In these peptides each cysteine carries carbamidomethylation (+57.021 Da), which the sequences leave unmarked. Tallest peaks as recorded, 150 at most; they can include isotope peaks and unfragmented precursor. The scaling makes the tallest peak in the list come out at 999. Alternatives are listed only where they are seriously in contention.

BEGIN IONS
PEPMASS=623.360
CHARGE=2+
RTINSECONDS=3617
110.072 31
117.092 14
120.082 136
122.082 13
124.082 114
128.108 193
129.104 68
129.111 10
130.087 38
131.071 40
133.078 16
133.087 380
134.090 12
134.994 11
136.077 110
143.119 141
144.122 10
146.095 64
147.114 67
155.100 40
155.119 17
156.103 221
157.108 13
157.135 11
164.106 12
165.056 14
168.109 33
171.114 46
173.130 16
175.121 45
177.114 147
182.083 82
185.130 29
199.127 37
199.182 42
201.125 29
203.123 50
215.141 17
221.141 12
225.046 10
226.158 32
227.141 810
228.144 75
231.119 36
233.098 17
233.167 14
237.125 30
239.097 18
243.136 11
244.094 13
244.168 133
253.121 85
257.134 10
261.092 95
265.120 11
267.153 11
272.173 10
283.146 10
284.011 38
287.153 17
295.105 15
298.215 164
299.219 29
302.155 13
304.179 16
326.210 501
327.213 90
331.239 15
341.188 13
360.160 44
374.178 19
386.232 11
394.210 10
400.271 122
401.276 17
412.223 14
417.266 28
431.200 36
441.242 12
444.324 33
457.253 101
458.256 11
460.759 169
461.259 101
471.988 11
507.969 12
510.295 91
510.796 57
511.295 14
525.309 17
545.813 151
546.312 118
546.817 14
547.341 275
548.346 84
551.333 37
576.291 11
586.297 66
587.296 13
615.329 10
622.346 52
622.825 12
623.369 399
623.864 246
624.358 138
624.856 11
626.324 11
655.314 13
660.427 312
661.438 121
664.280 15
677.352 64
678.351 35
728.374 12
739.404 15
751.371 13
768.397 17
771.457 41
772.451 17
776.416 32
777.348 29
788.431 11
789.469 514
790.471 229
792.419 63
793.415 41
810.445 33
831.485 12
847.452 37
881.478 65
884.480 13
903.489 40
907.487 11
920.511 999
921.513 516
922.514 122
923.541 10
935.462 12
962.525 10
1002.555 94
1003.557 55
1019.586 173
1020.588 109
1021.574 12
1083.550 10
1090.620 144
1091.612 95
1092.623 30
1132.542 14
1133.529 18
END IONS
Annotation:
147.114  y1
244.168  y2
400.271  y3
547.341  y4
660.427  y5
789.469  y6
920.511  y7
460.759  y7(2+)
1019.586  y8
510.295  y8(2+)
1090.620  y9
545.813  y9(2+)
156.103  b1
227.141  b2
326.210  b3
457.253  b4
586.297  b5
1002.555  b8
129.104  y1-18
130.087  y1-17
226.158  y2-18
771.457  y6-18
386.232  y6-18(2+)
903.489  y7-17
128.108  a1
298.215  a3
143.119  AV-28 internal
171.114  AV internal
203.123  VM-28 internal
215.141  EL-28 internal
231.119  VM internal
233.098  ME-28 internal
243.136  EL internal
261.092  ME internal
302.155  AVM internal
304.179  FR internal
360.160  VME internal
374.178  MEL internal
417.266  LFR internal
431.200  AVME internal
546.312  ELFR internal
120.082  imm. F
129.111  a1 isotope
144.122  AV-28 internal isotope
157.108  b1 isotope
228.144  b2 isotope
299.219  a3 isotope
327.213  b3 isotope
401.276  y3 isotope
458.256  b4 isotope
461.259  y7(2+) isotope
510.796  y8(2+) isotope
511.295  y8(2+) 2nd isotope
548.346  y4 isotope
587.296  b5 isotope
790.471  y6 isotope
921.513  y7 isotope
922.514  y7 2nd isotope
1003.557  b8 isotope
1020.588  y8 isotope
Proposed peptide: (+42.01)-IAVMELFRPK (firm, 99%)
Formula: C58H96N14O14S
Calculated mass: 1244.6951 Da
Bond coverage: 9 of 9
Protein's organism: Homo sapiens
Observed mass: 1244.705 Da
Residues whose order the peaks leave open: none

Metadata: Sample from Homo sapiens. Protease used: trypsin. Acquired with HCD fragmentation.